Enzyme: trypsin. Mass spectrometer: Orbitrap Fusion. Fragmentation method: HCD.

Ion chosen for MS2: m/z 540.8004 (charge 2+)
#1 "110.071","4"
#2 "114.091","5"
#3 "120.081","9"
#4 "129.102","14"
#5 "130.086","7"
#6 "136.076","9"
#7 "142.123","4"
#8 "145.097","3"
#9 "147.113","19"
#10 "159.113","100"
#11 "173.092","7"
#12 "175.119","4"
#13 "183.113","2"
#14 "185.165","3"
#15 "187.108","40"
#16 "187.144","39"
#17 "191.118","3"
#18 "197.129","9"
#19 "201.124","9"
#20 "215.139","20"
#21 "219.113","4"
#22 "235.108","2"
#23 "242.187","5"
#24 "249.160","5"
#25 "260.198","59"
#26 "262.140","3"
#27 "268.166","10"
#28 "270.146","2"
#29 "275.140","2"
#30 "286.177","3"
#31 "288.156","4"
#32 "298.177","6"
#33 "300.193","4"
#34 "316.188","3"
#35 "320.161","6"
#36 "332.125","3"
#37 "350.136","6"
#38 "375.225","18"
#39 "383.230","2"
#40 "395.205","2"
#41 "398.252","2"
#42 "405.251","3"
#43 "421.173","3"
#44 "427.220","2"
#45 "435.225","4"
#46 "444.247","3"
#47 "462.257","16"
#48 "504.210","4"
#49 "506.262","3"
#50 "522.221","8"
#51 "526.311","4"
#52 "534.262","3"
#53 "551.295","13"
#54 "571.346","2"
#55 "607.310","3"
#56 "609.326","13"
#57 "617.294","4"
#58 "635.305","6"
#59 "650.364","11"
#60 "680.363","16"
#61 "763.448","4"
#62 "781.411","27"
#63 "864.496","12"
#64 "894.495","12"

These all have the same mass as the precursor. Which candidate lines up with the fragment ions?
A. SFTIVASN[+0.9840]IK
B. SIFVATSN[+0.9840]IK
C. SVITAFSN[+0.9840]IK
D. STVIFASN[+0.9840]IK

Answer: C

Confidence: near certain
Ions assigned: y1 at 147.113, y2 at 260.198, y3 at 375.225, y4 at 462.257, y5 at 609.326, y6 at 680.363, y7 at 781.411, y8 at 894.495, b2 at 187.108, b3 at 300.193, y1-H2O at 129.102, y1-NH3 at 130.086, y2-H2O at 242.187, y4-H2O at 444.247, b4-H2O at 383.230, a2 at 159.113, internal TA-CO at 145.097, internal TA at 173.092, internal IT-CO at 187.144, internal AF-CO at 191.118, internal IT-H2O at 197.129, internal IT at 215.139, internal AF at 219.113, internal FS at 235.108, internal ITA-H2O at 268.166, internal ITA at 286.177, internal TAF at 320.161, internal FSN[+0.9840]-H2O at 332.125, internal FSN[+0.9840] at 350.136, internal AFSN[+0.9840] at 421.173, imm. F at 120.081